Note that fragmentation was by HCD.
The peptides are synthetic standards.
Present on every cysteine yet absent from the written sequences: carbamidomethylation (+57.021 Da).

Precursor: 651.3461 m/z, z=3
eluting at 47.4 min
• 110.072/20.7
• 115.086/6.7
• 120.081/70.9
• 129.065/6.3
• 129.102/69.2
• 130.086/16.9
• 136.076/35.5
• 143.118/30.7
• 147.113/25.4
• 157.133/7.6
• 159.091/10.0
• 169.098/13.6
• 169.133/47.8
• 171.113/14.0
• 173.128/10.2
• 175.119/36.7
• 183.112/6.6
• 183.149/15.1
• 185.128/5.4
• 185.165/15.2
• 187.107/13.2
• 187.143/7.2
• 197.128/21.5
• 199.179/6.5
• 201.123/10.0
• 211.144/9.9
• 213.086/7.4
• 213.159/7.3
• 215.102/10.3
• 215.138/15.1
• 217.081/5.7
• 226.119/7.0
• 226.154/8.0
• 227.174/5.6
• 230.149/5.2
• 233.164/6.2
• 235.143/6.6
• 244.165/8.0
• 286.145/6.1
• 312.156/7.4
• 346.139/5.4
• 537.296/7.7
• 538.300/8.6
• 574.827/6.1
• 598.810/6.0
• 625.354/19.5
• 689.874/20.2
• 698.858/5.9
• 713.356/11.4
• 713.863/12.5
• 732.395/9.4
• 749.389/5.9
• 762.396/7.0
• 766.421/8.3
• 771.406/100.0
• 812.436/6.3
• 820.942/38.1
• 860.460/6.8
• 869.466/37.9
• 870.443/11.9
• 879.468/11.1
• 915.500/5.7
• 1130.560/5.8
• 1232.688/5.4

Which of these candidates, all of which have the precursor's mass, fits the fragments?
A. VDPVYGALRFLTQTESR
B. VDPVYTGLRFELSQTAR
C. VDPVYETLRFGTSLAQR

C, sequence VDPVYETLRFGTSLAQR.

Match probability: 99%
Labelled peaks:
175.119  y1 +R
732.395  y7
879.468  y8 +F
574.827  y10(2+) +LR
625.354  y11(2+) +T
689.874  y12(2+) +E
771.406  y13(2+) +Y
820.942  y14(2+) +V
869.466  y15(2+) +P
215.102  b2 +VD
312.156  b3 +P
762.396  y13-H2O(2+)
860.460  y15-H2O(2+)
187.107  a2
157.133  int LA-CO
169.133  int PV-CO
173.128  int SL-CO
183.112  int SL-H2O
185.128  int LA
187.143  int TL-CO
197.128  int PV
201.123  int SL
213.086  int DP
215.138  int TL
120.081  F immonium
136.076  Y immonium